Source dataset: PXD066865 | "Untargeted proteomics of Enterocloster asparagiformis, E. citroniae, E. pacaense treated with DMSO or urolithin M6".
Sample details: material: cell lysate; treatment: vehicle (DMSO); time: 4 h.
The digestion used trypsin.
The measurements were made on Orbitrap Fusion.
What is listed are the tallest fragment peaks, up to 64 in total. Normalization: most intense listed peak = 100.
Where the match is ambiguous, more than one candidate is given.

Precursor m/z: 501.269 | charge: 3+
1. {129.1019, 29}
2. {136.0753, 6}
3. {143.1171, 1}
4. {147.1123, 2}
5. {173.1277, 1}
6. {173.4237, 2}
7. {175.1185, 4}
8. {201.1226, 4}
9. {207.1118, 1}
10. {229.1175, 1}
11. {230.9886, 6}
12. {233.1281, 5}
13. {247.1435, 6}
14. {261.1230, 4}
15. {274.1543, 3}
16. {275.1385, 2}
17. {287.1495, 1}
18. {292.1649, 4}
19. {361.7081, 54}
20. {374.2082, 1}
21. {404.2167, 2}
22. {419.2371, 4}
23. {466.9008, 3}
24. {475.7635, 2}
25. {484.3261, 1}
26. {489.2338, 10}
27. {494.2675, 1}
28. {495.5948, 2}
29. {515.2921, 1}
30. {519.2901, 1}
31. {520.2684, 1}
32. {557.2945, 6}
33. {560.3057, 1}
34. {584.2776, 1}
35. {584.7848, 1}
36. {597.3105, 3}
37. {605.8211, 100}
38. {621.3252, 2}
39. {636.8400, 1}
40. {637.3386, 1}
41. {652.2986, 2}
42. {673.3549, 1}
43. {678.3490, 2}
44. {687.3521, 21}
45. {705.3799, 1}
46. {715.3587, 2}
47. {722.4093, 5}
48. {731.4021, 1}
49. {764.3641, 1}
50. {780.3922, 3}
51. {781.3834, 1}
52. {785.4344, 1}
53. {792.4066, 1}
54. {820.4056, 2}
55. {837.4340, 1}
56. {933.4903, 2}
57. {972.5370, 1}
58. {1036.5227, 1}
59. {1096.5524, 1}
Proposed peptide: KYPYIDFRPFR - 0.99
Molecular formula: C74H104N18O16
Share of listed intensity explained: 77%
Cleavages seen: 8 of 10
Measured neutral mass: 1500.785 Da
Stretches of unproven order: F7-R8, P9-F10
Annotation:
136.0753 → Imm-Y
175.1185 → y1
201.1226 → ID-CO internal
229.1175 → ID internal
233.1281 → YP-CO internal
261.1230 → YP internal
274.1543 → b2-H2O
275.1385 → b2-NH3
292.1649 → b2
361.7081 → y5++
374.2082 → PYI internal
404.2167 → y9+++
419.2371 → y3
475.7635 → y7++
489.2338 → PYID internal
495.5948 → precursor-NH3+++
557.2945 → y8++
597.3105 → y9-NH3++
605.8211 → y9++
678.3490 → y10-H2O++
687.3521 → y10++
705.3799 → y5-NH3
722.4093 → y5
780.3922 → b6
792.4066 → PYIDFR internal
820.4056 → y6-NH3
837.4340 → y6
933.4903 → y7-NH3
1096.5524 → y8-NH3